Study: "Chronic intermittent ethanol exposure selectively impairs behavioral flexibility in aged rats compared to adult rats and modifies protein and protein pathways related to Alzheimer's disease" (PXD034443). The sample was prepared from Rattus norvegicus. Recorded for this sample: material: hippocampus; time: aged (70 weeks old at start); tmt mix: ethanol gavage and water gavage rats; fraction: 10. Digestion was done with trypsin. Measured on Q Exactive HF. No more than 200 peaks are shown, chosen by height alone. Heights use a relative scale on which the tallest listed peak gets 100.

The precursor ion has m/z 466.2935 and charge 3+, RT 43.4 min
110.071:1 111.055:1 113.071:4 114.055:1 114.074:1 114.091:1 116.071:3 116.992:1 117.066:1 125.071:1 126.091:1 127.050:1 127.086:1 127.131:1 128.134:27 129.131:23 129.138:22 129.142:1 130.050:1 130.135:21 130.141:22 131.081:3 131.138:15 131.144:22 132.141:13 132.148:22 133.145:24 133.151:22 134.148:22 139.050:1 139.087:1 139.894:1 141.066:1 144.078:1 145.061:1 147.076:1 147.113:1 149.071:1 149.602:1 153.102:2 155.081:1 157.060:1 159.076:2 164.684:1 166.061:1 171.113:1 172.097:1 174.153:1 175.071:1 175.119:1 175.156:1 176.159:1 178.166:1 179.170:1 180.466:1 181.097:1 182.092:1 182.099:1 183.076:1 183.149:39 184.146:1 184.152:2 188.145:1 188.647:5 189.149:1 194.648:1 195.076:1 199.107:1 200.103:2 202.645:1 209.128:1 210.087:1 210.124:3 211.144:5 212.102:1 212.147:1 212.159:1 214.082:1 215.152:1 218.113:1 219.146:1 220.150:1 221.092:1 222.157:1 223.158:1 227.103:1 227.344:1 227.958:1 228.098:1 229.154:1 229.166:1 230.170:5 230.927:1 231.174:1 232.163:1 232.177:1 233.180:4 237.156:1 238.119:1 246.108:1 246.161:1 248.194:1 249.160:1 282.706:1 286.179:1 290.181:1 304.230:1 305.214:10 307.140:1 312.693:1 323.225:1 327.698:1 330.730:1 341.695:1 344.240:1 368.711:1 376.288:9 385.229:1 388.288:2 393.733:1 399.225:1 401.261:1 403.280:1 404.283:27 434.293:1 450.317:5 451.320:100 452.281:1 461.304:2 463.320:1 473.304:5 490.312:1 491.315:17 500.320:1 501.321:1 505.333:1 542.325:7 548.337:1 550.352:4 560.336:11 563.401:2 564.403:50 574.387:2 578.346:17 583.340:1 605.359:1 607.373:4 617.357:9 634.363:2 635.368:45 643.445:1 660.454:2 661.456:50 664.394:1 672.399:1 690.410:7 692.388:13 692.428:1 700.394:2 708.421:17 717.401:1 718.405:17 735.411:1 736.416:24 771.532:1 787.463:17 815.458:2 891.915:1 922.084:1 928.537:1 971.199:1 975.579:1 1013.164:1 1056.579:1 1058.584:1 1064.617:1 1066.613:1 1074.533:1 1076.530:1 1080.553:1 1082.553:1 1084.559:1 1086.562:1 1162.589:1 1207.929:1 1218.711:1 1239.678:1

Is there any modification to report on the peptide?
Yes. To report: a TMTpro tag on the N-terminus and a TMTpro tag on K8.

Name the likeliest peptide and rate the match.
1. (+304.21)-VSSGTPIK(+304.21) (firm)

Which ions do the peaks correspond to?
y1 451.32, y2 564.40, y3 661.46, b4 635.37, int(PI-CO) 183.15, b1 404.28, reporter 128.13, reporter 133.15, b5 736.42, reporter 129.13, reporter 132.15, reporter 131.14, reporter 134.15, reporter 130.14, reporter 133.15, reporter 129.14, reporter 130.14, a5 708.42, b3 578.35, b5-H2O 718.41, b2 491.32, reporter 131.14, reporter 132.14, b3-H2O 560.34, tag ion 305.21, a1 376.29, b4-H2O 617.36, int(PI) 211.14, b2-H2O 473.30, a3 550.35, a4 607.37, int(GT-CO) 131.08, b6-H2O 815.46, int(PI-CO) 13C 184.15, int(GT) 159.08, int(TP-H2O) 181.10, int(SGT-H2O) 228.10, y3-H2O 643.45, y1-NH3 434.29, int(GT-H2O) 141.07, int(SG) 145.06, int(TP) 199.11, a2 463.32, y5-H2O++ 401.26, int(SS-H2O) 157.06, y2++ 282.71, int(SS) 175.07, int(SG-H2O) 127.05, int(TP-CO) 171.11, reporter 127.13, int(SGT) 246.11, int(SG-CO) 117.07, int(SS-CO) 147.08, reporter 129.14, y7-H2O 975.58, b7-H2O 928.54, int(TP-H2O) 13C 182.10, int(PI) 13C 212.15

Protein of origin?
Gamma-adducin (Add3, Q62847), residues 477 to 484.

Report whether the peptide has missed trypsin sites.
There are none.

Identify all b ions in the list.
b1, b2, b3, b4 and b5.